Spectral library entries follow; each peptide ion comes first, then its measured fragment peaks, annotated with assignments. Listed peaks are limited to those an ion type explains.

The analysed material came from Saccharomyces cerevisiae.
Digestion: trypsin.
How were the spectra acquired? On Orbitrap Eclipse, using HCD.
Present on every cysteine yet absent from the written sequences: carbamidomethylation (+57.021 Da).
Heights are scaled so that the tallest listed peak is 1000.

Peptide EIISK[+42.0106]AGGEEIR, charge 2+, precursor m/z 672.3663
126.092/172 "immonium K(ac)-NH3"
129.066/13 "internal AG"
173.129/25 "internal IS-CO"
175.119/96 "y(1)"
201.124/40 "internal IS"
214.156/14 "internal K[+42.0106]A-CO"
215.140/557 "a(2)"
225.124/72 "b(2)-H2O"
240.135/95 "internal SK[+42.0106]-H2O"
242.151/20 "internal K[+42.0106]A"
243.134/410 "b(2)"
258.145/108 "internal SK[+42.0106]"
271.177/13 "y(2)-NH3"
288.204/110 "y(2)"
311.172/13 "internal SK[+42.0106]A-H2O"
329.183/69 "internal SK[+42.0106]A"
338.208/71 "b(3)-H2O"
353.219/98 "internal ISK[+42.0106]-H2O"
356.219/68 "b(3)"
371.230/28 "internal ISK[+42.0106]"
417.247/55 "y(3)"
425.241/38 "b(4)-H2O"
442.267/40 "internal ISK[+42.0106]A"
451.242/70 "y(8)++"
494.758/65 "y(9)++"
542.294/20 "y(10)-H2O++"
546.289/24 "y(4)"
551.300/34 "y(10)++"
595.346/29 "b(5)-H2O"
603.311/100 "y(5)"
613.356/14 "b(5)"
643.310/11 "y(6)-NH3"
660.332/719 "y(6)"
713.360/11 "y(7)-H2O"
714.347/14 "y(7)-NH3"
731.369/1000 "y(7)"
901.475/307 "y(8)"
970.496/42 "y(9)-H2O"
988.506/992 "y(9)"
1083.578/14 "y(10)-H2O"
1101.591/364 "y(10)"
Confidence: 0.99

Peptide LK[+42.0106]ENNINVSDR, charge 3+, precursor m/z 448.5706
126.092/703 "immonium K(ac)-NH3"
143.118/67 "immonium K(ac)"
158.093/157 "y(1)-NH3"
175.120/1000 "y(1)"
256.203/123 "a(2)"
284.198/381 "b(2)"
360.153/67 "y(3)-NH3"
377.179/191 "y(3)"
413.241/102 "b(3)"
476.248/203 "y(4)"
527.285/84 "b(4)"
573.265/169 "y(5)-NH3"
590.291/511 "y(5)"
641.327/158 "b(5)"
Confidence: 0.98

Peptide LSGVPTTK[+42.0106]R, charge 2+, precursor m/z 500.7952
126.092/478 "immonium K(ac)-NH3"
143.118/77 "immonium K(ac)"
158.093/39 "y(1)-NH3"
171.113/44 "internal PT-CO"
173.129/61 "a(2)"
175.120/208 "y(1)"
183.113/43 "b(2)-H2O"
197.129/38 "internal VP"
199.108/32 "internal PT"
201.124/247 "b(2)"
226.120/27 "internal SGV-H2O"
240.135/296 "b(3)-H2O"
244.130/29 "internal SGV"
258.145/156 "b(3)"
272.161/95 "internal TK[+42.0106]"
322.691/110 "y(5)++"
345.225/61 "y(2)"
547.321/51 "y(4)"
626.362/32 "y(5)-H2O"
627.349/34 "y(5)-NH3"
644.373/1000 "y(5)"
800.463/111 "y(7)"
887.494/90 "y(8)"
Confidence: 0.99

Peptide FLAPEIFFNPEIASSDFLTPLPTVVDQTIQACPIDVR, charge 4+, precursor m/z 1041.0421
175.120/234 "y(1)"
183.150/149 "internal PL-CO"
199.108/230 "internal TP"
211.146/134 "internal PL"
212.104/114 "internal NP"
227.104/301 "internal PE"
233.165/285 "a(2)"
261.160/402 "b(2)"
274.188/1000 "y(2)"
280.167/120 "internal PTV-H2O"
298.177/127 "internal PTV"
332.197/281 "b(3)"
340.188/269 "internal PEI"
389.214/192 "y(3)"
397.248/124 "internal PTVV"
411.225/202 "internal LAPE"
487.256/150 "internal PEIF"
512.274/183 "internal PTVVD"
558.294/115 "b(5)"
599.352/752 "y(5)"
671.376/358 "b(6)"
741.379/132 "y(6)-H2O"
748.363/188 "internal PEIFFN"
759.383/740 "y(6)"
818.445/178 "b(7)"
830.422/626 "y(7)"
906.474/295 "y(16)++"
958.479/990 "y(8)"
965.510/270 "b(8)"
1071.557/332 "y(9)"
1079.557/361 "b(9)"
1172.608/338 "y(10)"
1300.667/228 "y(11)"
1415.699/353 "y(12)"
1514.763/283 "y(13)"
1515.770/360 "y(13) iso1"
1811.930/284 "y(16)"
Confidence: 0.99

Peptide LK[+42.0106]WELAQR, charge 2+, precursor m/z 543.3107
126.091/345 "immonium K(ac)-NH3"
143.118/13 "immonium K(ac)"
158.093/14 "y(1)-NH3"
159.092/32 "immonium W"
175.119/105 "y(1)"
267.171/44 "b(2)-NH3"
284.198/263 "b(2)"
286.152/13 "y(2)-NH3"
303.178/25 "y(2)"
314.172/24 "internal ELA"
316.130/24 "internal WE"
357.192/41 "y(3)-NH3"
374.216/70 "y(3)"
393.201/19 "y(6)-NH3++"
470.276/34 "b(3)"
486.236/15 "internal K[+42.0106]WE"
486.768/56 "y(7)++"
487.300/137 "y(4)"
598.332/22 "y(5)-H2O"
599.320/30 "b(4)"
616.343/246 "y(5)"
785.396/29 "y(6)-NH3"
802.422/1000 "y(6)"
972.527/96 "y(7)"
Confidence: 0.99